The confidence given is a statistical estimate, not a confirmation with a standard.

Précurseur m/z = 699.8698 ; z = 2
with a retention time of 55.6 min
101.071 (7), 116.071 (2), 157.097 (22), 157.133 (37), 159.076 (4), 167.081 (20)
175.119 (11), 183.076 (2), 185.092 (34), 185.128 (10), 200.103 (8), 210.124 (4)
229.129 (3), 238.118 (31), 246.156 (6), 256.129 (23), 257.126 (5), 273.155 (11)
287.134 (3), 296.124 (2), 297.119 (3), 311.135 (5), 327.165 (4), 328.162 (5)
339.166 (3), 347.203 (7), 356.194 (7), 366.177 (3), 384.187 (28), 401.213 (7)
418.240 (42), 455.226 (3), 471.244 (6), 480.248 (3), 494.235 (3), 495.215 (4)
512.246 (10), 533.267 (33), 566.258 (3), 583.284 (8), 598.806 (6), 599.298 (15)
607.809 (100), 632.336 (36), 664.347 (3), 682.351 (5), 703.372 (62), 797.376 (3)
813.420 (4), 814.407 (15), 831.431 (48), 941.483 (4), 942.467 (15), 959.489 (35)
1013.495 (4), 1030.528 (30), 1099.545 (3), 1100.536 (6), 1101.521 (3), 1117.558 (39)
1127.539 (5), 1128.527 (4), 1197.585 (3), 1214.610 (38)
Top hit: ALPSAQQAVDATAR
Reliability: confident
Modifications: none
Chemical formula: C58H99N19O21
Monoisotopic mass: 1397.7263 Da
Mass error: -0.9 ppm
Matched intensity: 91%
Cleavages seen: 13 of 13
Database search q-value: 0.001
Source protein: Antifreeze protein (D9Q98_007843, A0A9D4THP8)
Location: 401-414
Taxon: Chlorella vulgaris
Measured neutral mass: 1397.725 Da
Order not fixed by the main ion series: none
Marked peaks: Imm-Q (101.071); internal PS-CO (157.097); a2 (157.133); internal SA (159.076); internal PS-H2O (167.081); y1 (175.119); internal PS (185.092); b2 (185.128); internal AQ (200.103); y2-NH3 (229.129); internal PSA-H2O (238.118); y2 (246.156); internal PSA (256.129); internal QQ (257.126); internal SAQ (287.134); internal AQQ (328.162); y3 (347.203); internal PSAQ (384.187); y4-NH3 (401.213); y4 (418.240); y9-H2O++ (471.244); y9++ (480.248); internal PSAQQ (512.246); y5 (533.267); internal PSAQQA (583.284); y12-H2O++ (598.806); y12-NH3++ (599.298); y12++ (607.809); y6 (632.336); y13++ (664.347); y7 (703.372); y8-H2O (813.420); y8-NH3 (814.407); y8 (831.431); y9-H2O (941.483); y9-NH3 (942.467); y9 (959.489); y10-NH3 (1013.495); y10 (1030.528); y11-H2O (1099.545); y11-NH3 (1100.536); y11 (1117.558); y12-NH3 (1197.585); y12 (1214.610)

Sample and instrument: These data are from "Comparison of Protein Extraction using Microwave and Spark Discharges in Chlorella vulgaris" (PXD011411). The biological source of the sample is Chlorella vulgaris. The sample: material: whole cells; treatment: spark discharge; extract: pellet; time: directly processed. Digestion enzyme: trypsin. Recorded with HCD fragmentation (instrument: Q Exactive).